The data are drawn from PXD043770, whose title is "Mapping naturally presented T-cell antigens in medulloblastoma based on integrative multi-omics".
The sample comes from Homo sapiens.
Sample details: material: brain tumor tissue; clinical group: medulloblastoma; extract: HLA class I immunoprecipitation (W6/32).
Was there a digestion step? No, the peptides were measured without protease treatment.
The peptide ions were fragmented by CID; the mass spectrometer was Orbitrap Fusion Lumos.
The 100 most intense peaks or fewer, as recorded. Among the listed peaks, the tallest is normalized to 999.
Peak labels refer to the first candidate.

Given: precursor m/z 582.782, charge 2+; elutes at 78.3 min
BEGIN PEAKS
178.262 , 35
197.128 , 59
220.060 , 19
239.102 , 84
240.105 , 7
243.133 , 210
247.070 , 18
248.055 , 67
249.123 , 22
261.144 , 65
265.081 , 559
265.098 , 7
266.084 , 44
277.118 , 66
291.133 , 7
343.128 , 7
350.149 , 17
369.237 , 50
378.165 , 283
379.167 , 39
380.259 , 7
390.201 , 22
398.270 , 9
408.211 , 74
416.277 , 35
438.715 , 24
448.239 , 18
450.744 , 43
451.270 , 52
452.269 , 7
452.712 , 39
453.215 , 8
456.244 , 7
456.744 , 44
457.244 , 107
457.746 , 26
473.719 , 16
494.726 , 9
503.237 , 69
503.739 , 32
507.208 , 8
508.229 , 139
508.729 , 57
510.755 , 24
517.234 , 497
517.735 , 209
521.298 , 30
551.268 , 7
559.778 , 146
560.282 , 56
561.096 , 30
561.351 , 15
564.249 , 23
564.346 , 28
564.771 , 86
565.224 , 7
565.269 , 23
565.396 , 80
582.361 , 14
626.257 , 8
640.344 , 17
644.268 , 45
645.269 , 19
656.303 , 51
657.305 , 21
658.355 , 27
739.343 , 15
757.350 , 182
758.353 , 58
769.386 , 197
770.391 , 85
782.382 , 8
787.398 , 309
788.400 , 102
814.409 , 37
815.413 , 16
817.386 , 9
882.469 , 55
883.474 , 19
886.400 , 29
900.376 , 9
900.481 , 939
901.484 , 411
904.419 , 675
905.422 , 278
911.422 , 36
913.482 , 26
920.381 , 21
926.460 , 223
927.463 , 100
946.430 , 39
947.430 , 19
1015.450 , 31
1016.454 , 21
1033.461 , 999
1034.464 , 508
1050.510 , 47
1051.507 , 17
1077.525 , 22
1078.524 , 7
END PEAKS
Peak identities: 261.14 -> y2 +EI | 408.21 -> y3 +F | 521.30 -> y4 +L | 658.36 -> y5 +H | 787.40 -> y6 +E | 249.12 -> b2 +TF | 378.17 -> b3 +E | 507.21 -> b4 +E | 644.27 -> b5 +H | 757.35 -> b6 +L | 904.42 -> b7 +F | 452.71 -> b7++ | 1033.46 -> b8 +E | 517.23 -> b8++ | 243.13 -> y2-H2O | 390.20 -> y3-H2O | 640.34 -> y5-H2O | 769.39 -> y6-H2O | 626.26 -> b5-H2O | 739.34 -> b6-H2O | 886.40 -> b7-H2O | 1015.45 -> b8-H2O | 508.23 -> b8-H2O++ | 277.12 -> FE internal | 379.17 -> b3 13C | 453.22 -> b7++ 13C | 508.73 -> b8-H2O++ 13C | 517.74 -> b8++ 13C | 645.27 -> b5 13C | 758.35 -> b6 13C | 770.39 -> y6-H2O 13C | 788.40 -> y6 13C | 905.42 -> b7 13C | 1016.45 -> b8-H2O 13C | 1034.46 -> b8 13C
Assignment: TFEEHLFEI
How sure: tentative
Next best: TFEELHFEI (doubtful)
Observed mass: 1163.549 Da